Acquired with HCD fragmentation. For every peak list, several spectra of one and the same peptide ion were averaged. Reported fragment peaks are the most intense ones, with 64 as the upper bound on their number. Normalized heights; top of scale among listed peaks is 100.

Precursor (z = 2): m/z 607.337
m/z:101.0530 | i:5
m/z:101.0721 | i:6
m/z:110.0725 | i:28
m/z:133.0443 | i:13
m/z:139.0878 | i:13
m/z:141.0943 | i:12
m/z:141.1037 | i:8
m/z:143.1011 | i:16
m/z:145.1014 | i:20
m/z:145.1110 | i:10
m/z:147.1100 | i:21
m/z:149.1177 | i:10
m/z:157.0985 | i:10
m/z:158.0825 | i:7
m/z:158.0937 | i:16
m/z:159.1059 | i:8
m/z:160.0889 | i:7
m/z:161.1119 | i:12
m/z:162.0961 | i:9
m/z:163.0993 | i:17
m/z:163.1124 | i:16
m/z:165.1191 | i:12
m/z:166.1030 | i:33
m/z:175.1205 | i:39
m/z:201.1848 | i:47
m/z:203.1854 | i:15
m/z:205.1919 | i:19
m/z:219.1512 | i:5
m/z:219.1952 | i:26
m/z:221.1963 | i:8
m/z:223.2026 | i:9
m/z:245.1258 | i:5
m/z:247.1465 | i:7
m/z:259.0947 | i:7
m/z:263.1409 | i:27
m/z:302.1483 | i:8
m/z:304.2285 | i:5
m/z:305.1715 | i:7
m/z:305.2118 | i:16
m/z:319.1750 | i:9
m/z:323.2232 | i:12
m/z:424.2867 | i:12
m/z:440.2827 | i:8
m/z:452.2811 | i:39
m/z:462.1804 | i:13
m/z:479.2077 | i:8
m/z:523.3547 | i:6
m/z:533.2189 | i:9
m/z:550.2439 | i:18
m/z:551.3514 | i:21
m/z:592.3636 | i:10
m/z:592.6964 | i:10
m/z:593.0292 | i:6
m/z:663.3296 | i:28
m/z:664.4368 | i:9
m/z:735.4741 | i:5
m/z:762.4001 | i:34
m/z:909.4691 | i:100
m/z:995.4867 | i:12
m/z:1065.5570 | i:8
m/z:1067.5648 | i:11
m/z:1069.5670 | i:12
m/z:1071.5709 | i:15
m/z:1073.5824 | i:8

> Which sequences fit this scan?
[+304.2054]-FVIAC[+57.0215]GSR
Est. probability: 0.99
Other contenders: -

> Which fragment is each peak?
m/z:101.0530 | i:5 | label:?
m/z:101.0721 | i:6 | label:?
m/z:110.0725 | i:28 | label:?
m/z:133.0443 | i:13 | label:immonium C(cam)
m/z:139.0878 | i:13 | label:?
m/z:141.0943 | i:12 | label:?
m/z:141.1037 | i:8 | label:?
m/z:143.1011 | i:16 | label:?
m/z:145.1014 | i:20 | label:?
m/z:145.1110 | i:10 | label:?
m/z:147.1100 | i:21 | label:?
m/z:149.1177 | i:10 | label:?
m/z:157.0985 | i:10 | label:?
m/z:158.0825 | i:7 | label:?
m/z:158.0937 | i:16 | label:y1-17
m/z:159.1059 | i:8 | label:?
m/z:160.0889 | i:7 | label:?
m/z:161.1119 | i:12 | label:?
m/z:162.0961 | i:9 | label:?
m/z:163.0993 | i:17 | label:?
m/z:163.1124 | i:16 | label:?
m/z:165.1191 | i:12 | label:?
m/z:166.1030 | i:33 | label:?
m/z:175.1205 | i:39 | label:y1
m/z:201.1848 | i:47 | label:?
m/z:203.1854 | i:15 | label:?
m/z:205.1919 | i:19 | label:?
m/z:219.1512 | i:5 | label:?
m/z:219.1952 | i:26 | label:?
m/z:221.1963 | i:8 | label:?
m/z:223.2026 | i:9 | label:?
m/z:245.1258 | i:5 | label:y2-17
m/z:247.1465 | i:7 | label:?
m/z:259.0947 | i:7 | label:?
m/z:263.1409 | i:27 | label:?
m/z:302.1483 | i:8 | label:y3-17
m/z:304.2285 | i:5 | label:?
m/z:305.1715 | i:7 | label:?
m/z:305.2118 | i:16 | label:tag ion
m/z:319.1750 | i:9 | label:y3
m/z:323.2232 | i:12 | label:?
m/z:424.2867 | i:12 | label:a1
m/z:440.2827 | i:8 | label:?
m/z:452.2811 | i:39 | label:b1
m/z:462.1804 | i:13 | label:y4-17
m/z:479.2077 | i:8 | label:y4
m/z:523.3547 | i:6 | label:a2
m/z:533.2189 | i:9 | label:y5-17
m/z:550.2439 | i:18 | label:y5
m/z:551.3514 | i:21 | label:b2
m/z:592.3636 | i:10 | label:?
m/z:592.6964 | i:10 | label:?
m/z:593.0292 | i:6 | label:?
m/z:663.3296 | i:28 | label:y6
m/z:664.4368 | i:9 | label:b3
m/z:735.4741 | i:5 | label:b4
m/z:762.4001 | i:34 | label:y7
m/z:909.4691 | i:100 | label:?
m/z:995.4867 | i:12 | label:?
m/z:1065.5570 | i:8 | label:?
m/z:1067.5648 | i:11 | label:?
m/z:1069.5670 | i:12 | label:?
m/z:1071.5709 | i:15 | label:?
m/z:1073.5824 | i:8 | label:?

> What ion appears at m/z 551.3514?
At m/z 551.3514 the ion is b2, which denotes the first 2 residues (FV), charge 1+.

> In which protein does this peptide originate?
Soluble pyridine nucleotide transhydrogenase (sthA, P27306), residues 142 to 149.

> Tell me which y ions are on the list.
y1, y3, y4, y5, y6 and y7.

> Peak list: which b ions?
b1, b2, b3 and b4.